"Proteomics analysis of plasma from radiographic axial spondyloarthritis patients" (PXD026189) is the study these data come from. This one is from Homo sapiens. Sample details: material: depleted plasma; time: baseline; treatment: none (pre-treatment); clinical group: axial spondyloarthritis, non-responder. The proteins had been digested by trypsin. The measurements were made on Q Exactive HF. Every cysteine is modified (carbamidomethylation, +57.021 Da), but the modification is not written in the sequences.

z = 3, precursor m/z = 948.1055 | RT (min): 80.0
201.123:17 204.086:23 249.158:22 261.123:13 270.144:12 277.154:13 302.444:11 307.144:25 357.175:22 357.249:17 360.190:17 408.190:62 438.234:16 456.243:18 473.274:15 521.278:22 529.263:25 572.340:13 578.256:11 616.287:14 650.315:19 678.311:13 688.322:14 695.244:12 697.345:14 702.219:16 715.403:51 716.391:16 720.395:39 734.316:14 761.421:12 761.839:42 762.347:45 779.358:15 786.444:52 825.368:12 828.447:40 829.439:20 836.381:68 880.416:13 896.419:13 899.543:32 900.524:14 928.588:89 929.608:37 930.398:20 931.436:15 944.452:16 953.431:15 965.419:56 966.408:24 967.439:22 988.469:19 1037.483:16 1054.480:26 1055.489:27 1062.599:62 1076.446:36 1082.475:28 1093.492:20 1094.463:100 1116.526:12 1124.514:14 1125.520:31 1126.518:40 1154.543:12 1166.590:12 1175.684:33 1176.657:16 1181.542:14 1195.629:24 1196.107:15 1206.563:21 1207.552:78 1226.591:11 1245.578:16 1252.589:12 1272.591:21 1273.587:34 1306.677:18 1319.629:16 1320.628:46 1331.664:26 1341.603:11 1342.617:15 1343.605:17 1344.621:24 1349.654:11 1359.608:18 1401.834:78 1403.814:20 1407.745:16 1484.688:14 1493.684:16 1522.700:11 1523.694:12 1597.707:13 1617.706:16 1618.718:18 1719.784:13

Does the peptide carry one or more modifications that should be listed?
Yes, report deamidation on Q16.

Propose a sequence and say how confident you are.
DGEKVSVLCQENYLIQ[Deamidated]EGEEITCK [98%]

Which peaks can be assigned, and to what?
{"y2": 307.14, "y3": 408.19, "y4": 521.28, "b5": 529.26, "b6": 616.29, "y5": 650.32, "b7-H2O": 697.35, "b13++": 761.84, "y6-NH3": 762.35, "y6": 779.36, "b8": 828.45, "y7": 836.38, "y8": 965.42, "b9": 988.47, "y17-H2O++": 1055.49, "y9-H2O": 1076.45, "y9": 1094.46, "b10": 1116.53, "y10": 1207.55, "b11": 1245.58, "y11": 1320.63, "b12-H2O": 1341.60, "b12-NH3": 1342.62, "b12": 1359.61, "b13": 1522.70, "b13 iso1": 1523.69, "b14-NH3": 1618.72}

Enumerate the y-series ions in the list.
y2, y3, y4, y5, y6, y7, y8, y9, y10 and y11.

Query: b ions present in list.
b5, b6, b8, b9, b10, b11, b12 and b13.

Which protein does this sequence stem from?
Complement factor H (CFH, P08603), residues 831 to 854.

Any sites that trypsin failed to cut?
The chain stayed uncut after K4, which makes 1.